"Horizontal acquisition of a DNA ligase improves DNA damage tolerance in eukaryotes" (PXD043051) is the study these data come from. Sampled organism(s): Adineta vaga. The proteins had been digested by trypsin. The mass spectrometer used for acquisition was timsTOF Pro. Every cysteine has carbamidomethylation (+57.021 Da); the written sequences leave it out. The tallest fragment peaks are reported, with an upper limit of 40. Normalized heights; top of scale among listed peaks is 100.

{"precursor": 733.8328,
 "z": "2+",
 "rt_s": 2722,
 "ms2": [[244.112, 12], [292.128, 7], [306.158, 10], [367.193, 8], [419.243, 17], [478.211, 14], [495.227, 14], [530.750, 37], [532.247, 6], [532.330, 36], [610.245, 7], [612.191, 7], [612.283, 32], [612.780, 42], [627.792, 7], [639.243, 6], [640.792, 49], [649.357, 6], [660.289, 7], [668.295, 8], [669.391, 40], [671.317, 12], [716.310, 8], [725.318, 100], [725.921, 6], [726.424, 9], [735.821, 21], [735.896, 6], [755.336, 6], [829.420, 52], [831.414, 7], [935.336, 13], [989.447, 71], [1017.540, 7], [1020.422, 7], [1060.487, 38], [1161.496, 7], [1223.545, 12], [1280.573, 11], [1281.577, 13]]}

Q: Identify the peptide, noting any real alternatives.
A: WGYACCHLLMR
Certainty: 99%
Could also be: none in contention

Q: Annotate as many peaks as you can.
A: 244.112 (b2), 292.128 (internal GYA), 306.158 (y2), 419.243 (y3), 478.211 (b4), 495.227 (y7(2+)), 530.750 (y8(2+)), 532.330 (y4), 612.283 (y9(2+)), 612.780 (y9(2+)+i), 640.792 (y10(2+)), 669.391 (y5), 725.318 (parent-NH3(2+)), 829.420 (y6), 935.336 (b7), 989.447 (y7), 1060.487 (y8), 1161.496 (b9), 1223.545 (y9), 1280.573 (y10), 1281.577 (y10+i)

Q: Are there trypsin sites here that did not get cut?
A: None present.

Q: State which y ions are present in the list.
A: y2, y3, y4, y5, y6, y7, y8, y9 and y10.

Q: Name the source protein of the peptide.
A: Pre-mRNA-splicing factor SLU7 (EDS130_LOCUS12537, A0A814DG41, Adineta ricciae), residues 454 to 464; it is shared, with other genes numbering 1.

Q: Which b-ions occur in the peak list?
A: b2, b4, b7 and b9.